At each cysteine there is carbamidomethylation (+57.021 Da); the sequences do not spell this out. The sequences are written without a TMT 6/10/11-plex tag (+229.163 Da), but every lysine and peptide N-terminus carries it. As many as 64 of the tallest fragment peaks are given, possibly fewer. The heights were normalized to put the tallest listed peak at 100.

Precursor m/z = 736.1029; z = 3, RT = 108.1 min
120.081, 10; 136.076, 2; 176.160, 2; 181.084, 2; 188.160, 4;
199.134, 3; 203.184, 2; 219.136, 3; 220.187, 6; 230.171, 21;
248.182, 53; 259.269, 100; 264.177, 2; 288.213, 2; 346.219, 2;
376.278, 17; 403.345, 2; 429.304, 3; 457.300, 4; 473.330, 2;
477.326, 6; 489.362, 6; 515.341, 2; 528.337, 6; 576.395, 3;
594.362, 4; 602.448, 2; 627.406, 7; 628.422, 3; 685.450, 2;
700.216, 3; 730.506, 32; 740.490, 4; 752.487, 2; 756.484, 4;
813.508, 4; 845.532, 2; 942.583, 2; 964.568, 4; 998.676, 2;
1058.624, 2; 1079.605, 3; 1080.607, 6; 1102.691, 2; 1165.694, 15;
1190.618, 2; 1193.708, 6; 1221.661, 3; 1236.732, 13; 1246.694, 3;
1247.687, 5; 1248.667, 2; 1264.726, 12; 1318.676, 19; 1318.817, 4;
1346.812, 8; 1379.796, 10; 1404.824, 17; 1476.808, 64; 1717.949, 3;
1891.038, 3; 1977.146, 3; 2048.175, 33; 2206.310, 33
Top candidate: unknown
Measured neutral mass: 2205.287 Da

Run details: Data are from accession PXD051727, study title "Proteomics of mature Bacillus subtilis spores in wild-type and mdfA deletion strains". Taxon: Bacillus subtilis PY79. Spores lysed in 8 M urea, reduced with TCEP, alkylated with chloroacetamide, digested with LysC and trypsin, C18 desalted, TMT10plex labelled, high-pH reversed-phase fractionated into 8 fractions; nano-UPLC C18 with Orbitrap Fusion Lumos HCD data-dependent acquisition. Experimental condition: strain: PY79; material: mature spores; extract: high pH reversed-phase peptide fraction; fraction: 8. Protein digestion was performed with trypsin.